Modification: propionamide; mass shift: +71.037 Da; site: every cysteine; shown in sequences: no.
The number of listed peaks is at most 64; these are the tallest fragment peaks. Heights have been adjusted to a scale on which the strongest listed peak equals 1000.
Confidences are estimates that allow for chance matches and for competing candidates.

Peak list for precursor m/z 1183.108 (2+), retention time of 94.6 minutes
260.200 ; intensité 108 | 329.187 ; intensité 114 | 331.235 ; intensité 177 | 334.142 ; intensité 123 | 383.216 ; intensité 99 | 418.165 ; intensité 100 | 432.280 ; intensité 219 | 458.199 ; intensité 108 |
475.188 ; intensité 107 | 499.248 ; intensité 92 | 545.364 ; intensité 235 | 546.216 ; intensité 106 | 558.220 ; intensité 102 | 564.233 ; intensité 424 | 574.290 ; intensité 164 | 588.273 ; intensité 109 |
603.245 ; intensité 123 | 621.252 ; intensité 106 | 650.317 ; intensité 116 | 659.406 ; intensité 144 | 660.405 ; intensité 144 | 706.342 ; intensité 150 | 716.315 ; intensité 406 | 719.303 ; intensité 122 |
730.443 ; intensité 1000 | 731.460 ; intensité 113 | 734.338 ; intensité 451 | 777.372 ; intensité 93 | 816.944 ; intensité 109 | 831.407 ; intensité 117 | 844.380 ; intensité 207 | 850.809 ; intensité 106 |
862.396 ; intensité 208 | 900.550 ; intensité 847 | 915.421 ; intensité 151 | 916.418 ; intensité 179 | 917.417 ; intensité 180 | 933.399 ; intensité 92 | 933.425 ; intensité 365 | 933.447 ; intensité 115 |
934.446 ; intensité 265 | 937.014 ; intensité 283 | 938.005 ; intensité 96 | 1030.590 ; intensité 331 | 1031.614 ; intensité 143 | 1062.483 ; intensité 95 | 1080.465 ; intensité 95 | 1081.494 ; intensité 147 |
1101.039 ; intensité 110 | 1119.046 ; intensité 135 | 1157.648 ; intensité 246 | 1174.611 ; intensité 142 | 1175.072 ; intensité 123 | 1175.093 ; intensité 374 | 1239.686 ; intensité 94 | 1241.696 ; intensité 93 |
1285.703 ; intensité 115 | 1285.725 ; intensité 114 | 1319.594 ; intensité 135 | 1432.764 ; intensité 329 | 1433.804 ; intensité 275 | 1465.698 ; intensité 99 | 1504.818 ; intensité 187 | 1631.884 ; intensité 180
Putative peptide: ETFDAGLQAFQQEGIANITALK, confident
Modified residues: none
Elemental formula: C105H165N27O35
Monoisotopic mass: 2364.1961 Da
Backbone bonds with an ion: 15 of 21
Observed mass: 2364.201 Da
Specificity: one end was not made by the enzyme
Order taken from the database: E1-D4, Q12-E13, G14-I15, L21-K22
Annotated peaks:
260.200 y2
331.235 y3
432.280 y4
545.364 y5
659.406 y6
730.443 y7
900.550 y9
1157.648 y11
1285.703 y12
1432.764 y13
1631.884 y15
937.014 y18++
564.233 b5
621.252 b6
734.338 b7
862.396 b8
933.425 b9
475.188 b4-H2O
546.216 b5-H2O
603.245 b6-H2O
716.315 b7-H2O
844.380 b8-H2O
915.421 b9-H2O
916.418 b9-NH3
1062.483 b10-H2O
1319.594 b12-NH3
706.342 a7
1174.611 parent-NH3++
917.417 b9-NH3 isotope

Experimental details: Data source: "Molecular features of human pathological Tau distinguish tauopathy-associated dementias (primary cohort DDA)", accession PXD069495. Sample: Homo sapiens. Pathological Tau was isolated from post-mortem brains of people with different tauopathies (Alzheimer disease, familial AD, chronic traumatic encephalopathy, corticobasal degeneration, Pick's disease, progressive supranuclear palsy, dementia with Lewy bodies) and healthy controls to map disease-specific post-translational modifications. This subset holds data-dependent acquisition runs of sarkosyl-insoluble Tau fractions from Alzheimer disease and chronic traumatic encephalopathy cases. Experimental condition: material: cerebral cortex; clinical group: chronic traumatic encephalopathy; extract: sarkosyl-insoluble fraction. Enzyme used for proteolysis: trypsin. Instrument for these spectra: timsTOF Pro.